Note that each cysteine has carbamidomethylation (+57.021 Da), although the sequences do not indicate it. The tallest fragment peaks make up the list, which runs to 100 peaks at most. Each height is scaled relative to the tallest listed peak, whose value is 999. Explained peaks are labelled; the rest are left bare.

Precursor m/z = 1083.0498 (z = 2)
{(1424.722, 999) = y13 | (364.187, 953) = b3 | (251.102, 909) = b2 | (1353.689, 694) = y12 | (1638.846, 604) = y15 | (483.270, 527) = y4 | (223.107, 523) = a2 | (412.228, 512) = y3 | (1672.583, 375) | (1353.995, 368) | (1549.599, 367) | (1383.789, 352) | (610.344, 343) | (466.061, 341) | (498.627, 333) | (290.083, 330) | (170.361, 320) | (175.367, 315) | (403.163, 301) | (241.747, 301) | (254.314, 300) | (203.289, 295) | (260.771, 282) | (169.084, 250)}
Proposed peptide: SYIYTIANNSSLNQIAHQK
ID confidence: highly likely
Mods: none | Bond coverage: 7 of 18 | Protein match: ECF subfamily RNA polymerase sigma-24 subunit (Fjoh_0160, A5FNM7) | Protein positions: 65-83 | Neutral mass: 2164.085 Da | Order not fixed by the main ion series: S1-Y2, T5-I6, N8-I15, H17-K19

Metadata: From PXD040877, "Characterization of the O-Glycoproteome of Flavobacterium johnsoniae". The sample derives from Flavobacterium johnsoniae UW101. The study characterises the O-glycoproteome of the gliding Bacteroidota bacterium Flavobacterium johnsoniae, identifying glycosylation sites and the major glycan structure. Cells were fractionated into membrane (cell envelope), soluble and culture fluid fractions. Each fraction was separated by SDS-PAGE into 12 bands and analysed. Experimental condition: strain: UW101; extract: SDS-PAGE gel bands, trypsin digest. Cleavage enzyme: trypsin. Spectra were acquired on Orbitrap Fusion Lumos.